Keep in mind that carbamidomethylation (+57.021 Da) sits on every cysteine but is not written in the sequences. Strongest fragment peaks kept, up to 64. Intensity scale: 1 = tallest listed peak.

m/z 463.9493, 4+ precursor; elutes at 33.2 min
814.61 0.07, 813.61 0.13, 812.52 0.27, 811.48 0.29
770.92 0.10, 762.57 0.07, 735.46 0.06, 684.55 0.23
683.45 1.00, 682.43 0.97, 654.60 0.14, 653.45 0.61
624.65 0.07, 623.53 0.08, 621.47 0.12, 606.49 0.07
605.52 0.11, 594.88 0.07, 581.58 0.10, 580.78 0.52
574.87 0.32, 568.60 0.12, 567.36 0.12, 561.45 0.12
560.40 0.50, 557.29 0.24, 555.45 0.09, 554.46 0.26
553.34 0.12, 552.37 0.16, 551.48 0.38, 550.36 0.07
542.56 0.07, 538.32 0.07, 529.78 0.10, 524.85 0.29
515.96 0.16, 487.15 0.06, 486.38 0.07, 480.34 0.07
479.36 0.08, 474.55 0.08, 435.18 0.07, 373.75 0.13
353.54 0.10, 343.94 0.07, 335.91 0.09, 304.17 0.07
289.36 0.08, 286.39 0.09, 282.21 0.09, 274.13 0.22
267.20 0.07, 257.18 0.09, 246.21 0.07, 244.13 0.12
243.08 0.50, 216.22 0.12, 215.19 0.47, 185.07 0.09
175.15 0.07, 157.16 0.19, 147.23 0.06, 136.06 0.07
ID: LAKEYEATLEECCAK plus a calcium ion in place of two protons (+37.947 Da), site not determined
Reliability: highly likely
From protein: Albumin (ALB, P02769)
Position in protein: 372-386
Protein's organism: Bos taurus
Neutral mass: 1851.768 Da
Fragment assignments:
147.23,y1
538.32,y4
474.55,y7++
524.85,y8++
560.40,y9++
770.92,y12++
580.78,y14+++
185.07,b2
605.52,b5
574.87,b10++
157.16,a2 or b3++
136.06,immonium Y

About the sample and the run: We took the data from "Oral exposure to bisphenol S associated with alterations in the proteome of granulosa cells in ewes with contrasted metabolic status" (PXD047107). This sample is of Ovis aries origin. Experimental condition: strain: Ile-de-France; material: granulosa cells from preovulatory follicles; fraction: gel band 2. For digestion, trypsin was used. What were the spectra measured on? LTQ Orbitrap Velos. Fragment m/z values are accurate only to about 0.5.